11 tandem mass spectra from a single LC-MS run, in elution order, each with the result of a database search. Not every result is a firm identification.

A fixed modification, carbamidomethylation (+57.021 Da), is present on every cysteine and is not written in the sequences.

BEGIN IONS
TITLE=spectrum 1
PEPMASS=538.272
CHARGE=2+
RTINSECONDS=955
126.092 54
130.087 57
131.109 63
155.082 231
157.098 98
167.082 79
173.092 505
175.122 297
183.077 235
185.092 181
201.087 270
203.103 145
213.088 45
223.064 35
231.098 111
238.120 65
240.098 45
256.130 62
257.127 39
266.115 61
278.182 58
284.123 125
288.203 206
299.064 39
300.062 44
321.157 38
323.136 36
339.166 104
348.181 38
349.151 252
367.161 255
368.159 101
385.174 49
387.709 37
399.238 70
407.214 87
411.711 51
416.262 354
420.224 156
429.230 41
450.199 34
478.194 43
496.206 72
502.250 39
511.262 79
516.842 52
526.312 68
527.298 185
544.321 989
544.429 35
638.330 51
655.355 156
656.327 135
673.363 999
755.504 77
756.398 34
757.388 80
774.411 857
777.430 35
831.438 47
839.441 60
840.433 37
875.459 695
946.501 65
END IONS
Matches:
1) EATTEQQLR	0.99
PTMs: none
Share of listed intensity explained: 70%
Bond coverage: 8 of 8
Order taken from the database: none
Labelled peaks:
173.092  a2
175.122  y1
183.077  b2-18
185.092  internal TT-18
201.087  b2
203.103  internal TT
213.088  internal TE-18
231.098  internal TE
257.127  internal QQ
284.123  b3-18
288.203  y2
385.174  b4-18
387.709  y6^2
399.238  y3-17
416.262  y3
429.230  y7-18^2
526.312  y4-18
527.298  y4-17
544.321  y4
655.355  y5-18
673.363  y5
756.398  y6-18
757.388  y6-17
774.411  y6
875.459  y7
946.501  y8

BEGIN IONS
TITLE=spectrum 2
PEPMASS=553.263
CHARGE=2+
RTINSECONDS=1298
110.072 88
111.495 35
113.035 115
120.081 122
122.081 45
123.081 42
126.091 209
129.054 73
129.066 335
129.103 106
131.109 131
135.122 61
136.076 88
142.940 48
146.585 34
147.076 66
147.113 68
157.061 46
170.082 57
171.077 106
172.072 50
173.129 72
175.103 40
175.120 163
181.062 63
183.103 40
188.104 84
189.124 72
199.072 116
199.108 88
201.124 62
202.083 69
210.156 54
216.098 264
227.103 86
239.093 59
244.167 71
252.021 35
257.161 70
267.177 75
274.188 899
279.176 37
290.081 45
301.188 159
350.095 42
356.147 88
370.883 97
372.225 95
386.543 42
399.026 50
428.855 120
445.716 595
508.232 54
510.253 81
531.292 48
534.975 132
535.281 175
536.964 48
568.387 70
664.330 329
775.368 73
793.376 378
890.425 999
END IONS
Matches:
1) TNPEEYAGPK	0.99
PTMs: none
Share of listed intensity explained: 51%
Bond coverage: 8 of 9
Order taken from the database: T1-N2
Labelled peaks:
129.066  internal AG
129.103  y1-18
136.076  imm. Y
147.113  y1
188.104  a2
199.072  b2-17
199.108  internal PE-28
216.098  b2
227.103  internal PE
244.167  y2
301.188  y3
356.147  internal PEE
372.225  y4
445.716  y8^2
535.281  y5
664.330  y6
775.368  y7-18
793.376  y7
890.425  y8

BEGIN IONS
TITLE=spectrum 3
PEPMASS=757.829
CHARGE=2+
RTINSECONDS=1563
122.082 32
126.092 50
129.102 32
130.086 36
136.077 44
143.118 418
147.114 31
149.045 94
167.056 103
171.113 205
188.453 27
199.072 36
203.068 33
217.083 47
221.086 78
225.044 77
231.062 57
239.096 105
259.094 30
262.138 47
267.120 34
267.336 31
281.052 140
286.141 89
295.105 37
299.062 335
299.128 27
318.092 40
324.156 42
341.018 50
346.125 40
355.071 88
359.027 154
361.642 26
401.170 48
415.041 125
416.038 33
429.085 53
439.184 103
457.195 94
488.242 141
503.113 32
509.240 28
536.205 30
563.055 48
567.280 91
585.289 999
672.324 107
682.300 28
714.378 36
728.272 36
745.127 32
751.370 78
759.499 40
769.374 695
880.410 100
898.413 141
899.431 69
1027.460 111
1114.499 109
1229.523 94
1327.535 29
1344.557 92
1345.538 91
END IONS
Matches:
1) GLDDSEEPSPPEDK	0.99
PTMs: none
Share of listed intensity explained: 65%
Bond coverage: 11 of 13
Order taken from the database: G1-L2, P11-E12
Labelled peaks:
129.102  y1-18
130.086  y1-17
143.118  a2
147.114  y1
171.113  b2
199.072  internal SE-18
203.068  internal DS
217.083  internal SE
231.062  internal DD
259.094  internal EE
262.138  y2
286.141  b3
318.092  internal DDS
324.156  internal PPE
346.125  internal SEE
401.170  b4
439.184  internal PPED
488.242  y4
567.280  y5-18
585.289  y5
672.324  y6
728.272  b7-18
751.370  y7-18
769.374  y7
880.410  y8-18
898.413  y8
1027.460  y9
1114.499  y10
1229.523  y11
1327.535  y12-17
1344.557  y12

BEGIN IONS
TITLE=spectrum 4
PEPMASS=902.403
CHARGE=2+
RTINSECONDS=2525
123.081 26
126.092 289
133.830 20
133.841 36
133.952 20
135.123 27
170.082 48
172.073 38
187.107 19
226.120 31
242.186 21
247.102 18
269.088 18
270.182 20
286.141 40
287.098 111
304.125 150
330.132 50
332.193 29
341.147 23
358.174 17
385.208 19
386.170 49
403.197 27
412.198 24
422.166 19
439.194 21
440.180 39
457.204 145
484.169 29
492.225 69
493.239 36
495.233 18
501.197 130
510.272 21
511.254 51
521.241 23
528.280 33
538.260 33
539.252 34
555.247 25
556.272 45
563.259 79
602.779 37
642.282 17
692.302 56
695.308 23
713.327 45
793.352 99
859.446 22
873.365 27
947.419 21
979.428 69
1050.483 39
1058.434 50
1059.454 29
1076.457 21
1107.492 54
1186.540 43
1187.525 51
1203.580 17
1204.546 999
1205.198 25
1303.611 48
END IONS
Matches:
1) GNDK(mal)VPGAWTEACGQK	0.99
PTMs: malonylation on K4
Share of listed intensity explained: 55%
Bond coverage: 12 of 15
Order taken from the database: G1-N2, G14-K16
Labelled peaks:
172.073  b2
226.120  internal PGA
269.088  b3-18
287.098  b3
330.132  internal DK(mal)
332.193  y3
412.198  internal PGAW
484.169  b4-17
492.225  y4
501.197  b4
563.259  y5
602.779  y11^2
692.302  y6
793.352  y7
979.428  y8
1050.483  y9
1107.492  y10
1186.540  y11-18
1187.525  y11-17
1204.546  y11
1303.611  y12

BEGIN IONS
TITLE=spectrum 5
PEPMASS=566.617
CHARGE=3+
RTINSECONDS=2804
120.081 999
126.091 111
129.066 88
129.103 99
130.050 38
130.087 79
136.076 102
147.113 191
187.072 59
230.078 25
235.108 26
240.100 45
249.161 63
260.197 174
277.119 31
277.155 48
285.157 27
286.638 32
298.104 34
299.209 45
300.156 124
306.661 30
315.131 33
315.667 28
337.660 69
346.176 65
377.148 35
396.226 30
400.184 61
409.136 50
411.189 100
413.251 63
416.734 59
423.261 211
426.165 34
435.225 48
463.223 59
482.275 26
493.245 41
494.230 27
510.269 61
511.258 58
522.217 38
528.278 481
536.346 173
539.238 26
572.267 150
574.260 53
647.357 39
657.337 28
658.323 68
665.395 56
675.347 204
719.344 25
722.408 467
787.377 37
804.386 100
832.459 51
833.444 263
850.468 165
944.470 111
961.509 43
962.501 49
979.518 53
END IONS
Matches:
1) K(mal)KNDFEQGELYLK	0.65
2) KK(mal)NDFEQGELYLK	0.30
Labelled peaks for the first candidate:
120.081  imm. F
129.103  y1-18
130.087  y1-17
136.076  imm. Y
147.113  y1
187.072  internal GE
230.078  internal ND
249.161  internal LY-28
260.197  y2
277.119  internal FE
277.155  internal LY
286.638  b4^2
300.156  internal GEL
315.131  internal EQG
377.148  internal NDF
416.734  y7-18^2
423.261  y3
463.223  internal GELY
536.346  y4
572.267  b4
665.395  y5
719.344  b5
722.408  y6
832.459  y7-18
833.444  y7-17
850.468  y7
961.509  y8-18
979.518  y8

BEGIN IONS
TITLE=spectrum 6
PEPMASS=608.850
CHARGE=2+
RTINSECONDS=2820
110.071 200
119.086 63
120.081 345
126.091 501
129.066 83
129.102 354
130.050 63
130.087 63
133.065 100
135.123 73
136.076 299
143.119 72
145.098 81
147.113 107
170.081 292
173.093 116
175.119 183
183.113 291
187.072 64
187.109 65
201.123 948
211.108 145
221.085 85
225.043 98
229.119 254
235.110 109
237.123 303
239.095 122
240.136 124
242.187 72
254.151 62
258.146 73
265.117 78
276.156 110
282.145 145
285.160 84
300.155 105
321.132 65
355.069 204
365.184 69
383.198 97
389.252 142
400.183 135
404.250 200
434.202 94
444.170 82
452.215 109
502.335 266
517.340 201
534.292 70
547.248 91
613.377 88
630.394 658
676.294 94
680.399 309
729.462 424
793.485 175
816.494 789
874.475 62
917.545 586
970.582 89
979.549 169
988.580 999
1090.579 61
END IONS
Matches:
1) EVATSVQLTLR	0.99
PTMs: none
Share of listed intensity explained: 47%
Bond coverage: 8 of 10
Order taken from the database: E1-V2, T9-L10
Labelled peaks:
145.098  internal AT-28
173.093  internal AT
175.119  y1
187.109  internal SV
201.123  a2
211.108  b2-18
229.119  b2
282.145  b3-18
300.155  b3
389.252  y3
502.335  y4
630.394  y5
729.462  y6
816.494  y7
917.545  y8
988.580  y9

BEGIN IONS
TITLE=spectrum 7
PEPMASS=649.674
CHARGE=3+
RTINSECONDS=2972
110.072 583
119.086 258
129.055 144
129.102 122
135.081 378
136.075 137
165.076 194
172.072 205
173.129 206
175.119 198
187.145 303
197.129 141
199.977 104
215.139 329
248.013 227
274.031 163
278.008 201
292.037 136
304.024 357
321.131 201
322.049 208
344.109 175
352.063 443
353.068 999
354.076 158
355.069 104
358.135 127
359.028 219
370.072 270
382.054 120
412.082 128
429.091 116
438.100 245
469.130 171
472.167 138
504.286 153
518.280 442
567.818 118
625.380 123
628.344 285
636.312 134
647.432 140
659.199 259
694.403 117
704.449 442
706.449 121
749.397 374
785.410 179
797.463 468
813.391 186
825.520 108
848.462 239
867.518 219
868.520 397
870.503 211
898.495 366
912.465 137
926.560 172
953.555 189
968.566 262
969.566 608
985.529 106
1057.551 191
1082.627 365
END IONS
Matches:
1) RQLLNCLHVITM(ox)YNR	0.90
PTMs: oxidation on M12
Share of listed intensity explained: 25%
Bond coverage: 6 of 14
Order taken from the database: R1-N5, I10-N14
Labelled peaks:
110.072  imm. H
136.075  imm. Y
175.119  y1
518.280  b8^2
567.818  b9^2
625.380  b5
628.344  precursor-64^3
636.312  y5-64
749.397  y6-64
785.410  b6
813.391  y6
848.462  y7-64
870.503  a7
898.495  b7
912.465  y7
985.529  y8-64

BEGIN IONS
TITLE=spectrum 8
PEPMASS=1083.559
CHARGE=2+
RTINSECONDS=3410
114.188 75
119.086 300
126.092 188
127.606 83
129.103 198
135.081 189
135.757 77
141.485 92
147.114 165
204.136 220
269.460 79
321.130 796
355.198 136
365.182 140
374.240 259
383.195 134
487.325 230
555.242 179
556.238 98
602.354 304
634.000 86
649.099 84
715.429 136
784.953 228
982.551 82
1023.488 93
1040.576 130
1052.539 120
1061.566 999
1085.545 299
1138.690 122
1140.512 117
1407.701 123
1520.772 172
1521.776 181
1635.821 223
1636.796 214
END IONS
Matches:
1) (pyro)-QATVGDVNTDRPGLLDLK(mal)GK	0.90
PTMs: cyclisation to pyroglutamate on the N-terminus and malonylation on K18
Share of listed intensity explained: 27%
Bond coverage: 8 of 19
Order taken from the database: Q1-V4, G5-D6, V7-R11, P12-L14, L17-K18
Labelled peaks:
129.103  y1-18
147.114  y1
204.136  y2
355.198  a4
365.182  b4-18
383.195  b4
555.242  b6
1140.512  b11
1407.701  b14
1520.772  b15
1521.776  b15 iso1
1635.821  b16

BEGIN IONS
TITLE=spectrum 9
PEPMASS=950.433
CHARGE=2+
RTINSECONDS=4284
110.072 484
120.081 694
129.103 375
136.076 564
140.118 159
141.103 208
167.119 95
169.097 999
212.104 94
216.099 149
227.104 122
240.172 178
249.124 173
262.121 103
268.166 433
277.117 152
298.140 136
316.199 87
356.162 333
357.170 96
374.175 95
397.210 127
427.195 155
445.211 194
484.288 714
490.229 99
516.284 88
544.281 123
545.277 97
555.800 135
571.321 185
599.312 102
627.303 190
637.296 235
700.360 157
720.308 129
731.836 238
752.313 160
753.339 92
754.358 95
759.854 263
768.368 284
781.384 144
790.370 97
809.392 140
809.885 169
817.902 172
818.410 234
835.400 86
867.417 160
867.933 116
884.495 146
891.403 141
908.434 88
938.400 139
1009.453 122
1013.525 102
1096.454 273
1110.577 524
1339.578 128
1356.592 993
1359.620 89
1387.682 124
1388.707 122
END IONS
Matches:
1) EFPAVPYSAWDFNDNK	0.99
PTMs: none
Share of listed intensity explained: 40%
Bond coverage: 10 of 15
Order taken from the database: E1-F2, P6-Y7, N13-K16
Labelled peaks:
120.081  imm. F
129.103  y1-18
136.076  imm. Y
249.124  a2
268.166  internal PAV
277.117  b2
356.162  b3-18
374.175  b3
427.195  b4-18
445.211  b4
490.229  y4
516.284  a5
544.281  b5
637.296  y5
752.313  y6
938.400  y7
1009.453  y8
1096.454  y9
1339.578  y11-17
1356.592  y11

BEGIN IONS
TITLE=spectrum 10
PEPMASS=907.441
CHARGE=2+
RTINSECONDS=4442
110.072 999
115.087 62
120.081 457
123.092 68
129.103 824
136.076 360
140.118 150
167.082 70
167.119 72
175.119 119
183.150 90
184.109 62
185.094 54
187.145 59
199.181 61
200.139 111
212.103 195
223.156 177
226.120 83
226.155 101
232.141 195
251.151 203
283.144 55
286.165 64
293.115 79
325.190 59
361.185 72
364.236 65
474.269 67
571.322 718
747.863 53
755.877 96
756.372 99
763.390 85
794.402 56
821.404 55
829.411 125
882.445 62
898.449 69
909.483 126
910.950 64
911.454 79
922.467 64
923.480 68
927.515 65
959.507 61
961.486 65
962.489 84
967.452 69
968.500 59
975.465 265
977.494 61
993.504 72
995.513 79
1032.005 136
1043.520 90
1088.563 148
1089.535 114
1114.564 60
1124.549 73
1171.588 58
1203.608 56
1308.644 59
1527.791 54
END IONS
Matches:
1) QLSLTM(ox)MAQWSQFAR	0.90
PTMs: oxidation on M6
Share of listed intensity explained: 11%
Bond coverage: 5 of 14
Order taken from the database: Q1-M6, W10-A14
Labelled peaks:
120.081  imm. F
175.119  y1
794.402  y6
821.404  b7
898.449  precursor-18^2
922.467  y7
993.504  y8
1124.549  y9

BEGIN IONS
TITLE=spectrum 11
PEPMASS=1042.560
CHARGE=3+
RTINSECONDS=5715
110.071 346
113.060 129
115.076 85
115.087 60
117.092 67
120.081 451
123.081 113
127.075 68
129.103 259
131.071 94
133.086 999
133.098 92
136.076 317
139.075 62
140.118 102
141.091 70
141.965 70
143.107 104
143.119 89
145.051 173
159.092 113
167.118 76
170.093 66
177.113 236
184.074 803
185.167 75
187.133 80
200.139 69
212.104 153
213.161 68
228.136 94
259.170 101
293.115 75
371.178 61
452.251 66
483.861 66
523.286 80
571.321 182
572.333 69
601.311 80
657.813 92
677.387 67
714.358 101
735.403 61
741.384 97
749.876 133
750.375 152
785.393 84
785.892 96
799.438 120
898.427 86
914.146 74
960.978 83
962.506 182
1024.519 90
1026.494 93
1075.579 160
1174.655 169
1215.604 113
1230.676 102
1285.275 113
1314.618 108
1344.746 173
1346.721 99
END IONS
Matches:
1) GTWNGPWVSTEVLAAVIGIVIYYLAFSAK	0.90
PTMs: none
Share of listed intensity explained: 26%
Bond coverage: 9 of 28
Order taken from the database: G1-V8, S9-V12, L13-I17, G18-I19, Y23-L24, F26-K29
Labelled peaks:
120.081  imm. F
129.103  y1-18
136.076  imm. Y
159.092  imm. W
200.139  y2-18
452.251  y4
523.286  y5
799.438  y7
898.427  b8
962.506  y8
1075.579  y9
1174.655  y10
1314.618  b12
1344.746  y12

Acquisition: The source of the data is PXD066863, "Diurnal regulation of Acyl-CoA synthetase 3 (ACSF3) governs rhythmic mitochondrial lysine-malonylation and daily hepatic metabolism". Origin (species): Mus musculus. The study asks how the mitochondrial enzyme ACSF3 drives daily rhythms of protein lysine malonylation and hepatic metabolism. Livers from control shRNA and Acsf3 knockdown mice were collected around the clock, spiked with a common heavy SILAC liver reference, and malonylated peptides were enriched and quantified. The sample: material: liver; genotype: Acsf3 knockdown (sh-Acsf3); time: 21 hour; extract: anti-malonyl-lysine antibody enrichment; spike-in: heavy SILAC liver reference mix. Proteolysis: trypsin. Fragment spectra were generated by HCD and measured on Orbitrap Exploris 480.